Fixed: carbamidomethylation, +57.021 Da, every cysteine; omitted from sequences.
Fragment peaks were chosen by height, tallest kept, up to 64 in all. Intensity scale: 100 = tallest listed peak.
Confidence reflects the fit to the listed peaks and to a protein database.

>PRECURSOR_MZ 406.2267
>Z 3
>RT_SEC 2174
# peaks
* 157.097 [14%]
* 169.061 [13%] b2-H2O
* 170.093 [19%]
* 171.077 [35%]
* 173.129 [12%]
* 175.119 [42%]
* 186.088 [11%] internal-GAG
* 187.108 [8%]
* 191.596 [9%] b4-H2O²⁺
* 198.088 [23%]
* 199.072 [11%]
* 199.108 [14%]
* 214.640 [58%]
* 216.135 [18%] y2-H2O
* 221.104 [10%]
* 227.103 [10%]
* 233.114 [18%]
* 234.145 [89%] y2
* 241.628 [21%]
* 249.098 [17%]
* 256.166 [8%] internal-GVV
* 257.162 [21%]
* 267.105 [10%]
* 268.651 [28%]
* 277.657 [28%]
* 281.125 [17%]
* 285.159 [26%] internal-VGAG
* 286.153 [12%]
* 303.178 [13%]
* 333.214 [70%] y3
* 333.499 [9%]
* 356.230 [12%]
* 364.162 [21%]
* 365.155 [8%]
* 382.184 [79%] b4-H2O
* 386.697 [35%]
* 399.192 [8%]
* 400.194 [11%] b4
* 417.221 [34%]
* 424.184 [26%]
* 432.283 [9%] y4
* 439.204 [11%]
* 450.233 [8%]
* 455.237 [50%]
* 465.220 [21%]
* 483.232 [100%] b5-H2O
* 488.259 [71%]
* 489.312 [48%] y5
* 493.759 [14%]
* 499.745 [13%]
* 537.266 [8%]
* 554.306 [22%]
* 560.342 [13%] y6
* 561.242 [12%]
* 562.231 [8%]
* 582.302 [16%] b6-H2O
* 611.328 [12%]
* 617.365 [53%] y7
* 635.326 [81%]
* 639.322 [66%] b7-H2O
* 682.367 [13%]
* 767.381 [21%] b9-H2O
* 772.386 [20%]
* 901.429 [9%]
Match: EGGRTVGAGVVSK 99%
Mods: none | Chemical formula: C50H89N17O18 | Mass error: +0.9 ppm | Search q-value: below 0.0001 | Observed mass: 1215.658 Da
Another precursor seems to contribute: QSPEHFANQR [z=3] - y1 at 175.119; y2 at 303.178; y3 at 417.221; y4 at 488.259; y5 at 635.326; y6 at 772.386; y7 at 901.429

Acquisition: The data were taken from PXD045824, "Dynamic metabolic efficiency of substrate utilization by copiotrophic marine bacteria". The study's record names Alteromonas macleodii and Ruegeria pomeroyi DSS-3. Sample details: strain: DSS-3; material: cells; medium: acetate. Enzyme used for proteolysis: trypsin. MS used: Orbitrap Fusion.